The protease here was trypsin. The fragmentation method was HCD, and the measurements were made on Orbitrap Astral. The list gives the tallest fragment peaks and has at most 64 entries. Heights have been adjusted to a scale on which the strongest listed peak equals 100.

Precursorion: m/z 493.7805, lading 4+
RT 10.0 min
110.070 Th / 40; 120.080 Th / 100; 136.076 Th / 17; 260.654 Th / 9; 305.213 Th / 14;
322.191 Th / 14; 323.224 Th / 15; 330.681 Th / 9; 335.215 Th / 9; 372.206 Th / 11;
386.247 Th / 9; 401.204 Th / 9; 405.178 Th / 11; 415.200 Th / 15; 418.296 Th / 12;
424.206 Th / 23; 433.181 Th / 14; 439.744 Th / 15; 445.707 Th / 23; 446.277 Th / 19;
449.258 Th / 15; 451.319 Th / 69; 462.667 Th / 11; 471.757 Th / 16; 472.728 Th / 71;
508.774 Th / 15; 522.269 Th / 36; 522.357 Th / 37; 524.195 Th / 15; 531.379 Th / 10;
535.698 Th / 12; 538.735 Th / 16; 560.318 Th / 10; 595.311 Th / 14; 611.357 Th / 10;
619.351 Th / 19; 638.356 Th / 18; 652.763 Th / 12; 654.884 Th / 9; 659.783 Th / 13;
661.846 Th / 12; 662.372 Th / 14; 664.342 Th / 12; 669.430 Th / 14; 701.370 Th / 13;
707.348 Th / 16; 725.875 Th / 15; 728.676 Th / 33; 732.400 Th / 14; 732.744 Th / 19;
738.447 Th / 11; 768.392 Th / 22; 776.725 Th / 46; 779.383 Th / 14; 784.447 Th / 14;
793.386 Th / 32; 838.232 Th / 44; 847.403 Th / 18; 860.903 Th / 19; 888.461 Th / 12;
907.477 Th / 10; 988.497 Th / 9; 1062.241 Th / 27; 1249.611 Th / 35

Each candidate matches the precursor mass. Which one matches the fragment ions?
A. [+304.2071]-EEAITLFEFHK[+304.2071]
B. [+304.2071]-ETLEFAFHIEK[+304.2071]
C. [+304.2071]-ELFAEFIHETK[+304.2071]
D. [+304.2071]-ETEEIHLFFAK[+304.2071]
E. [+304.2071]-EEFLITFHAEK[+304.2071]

D fits best. b and y ions that find a matching peak: 1 for A, 1 for B, 1 for C, 9 for D and 1 for E.

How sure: 0.99
Peaks accounted for:
imm F 120.080
y1 451.319
imm H 110.070
y2 522.357
b6^2 522.269
b4 793.386
b9^2 725.875
intact tag 305.213
y3 669.430
b3 664.342
b5-18 888.461
y3^2 335.215
y8^2 654.884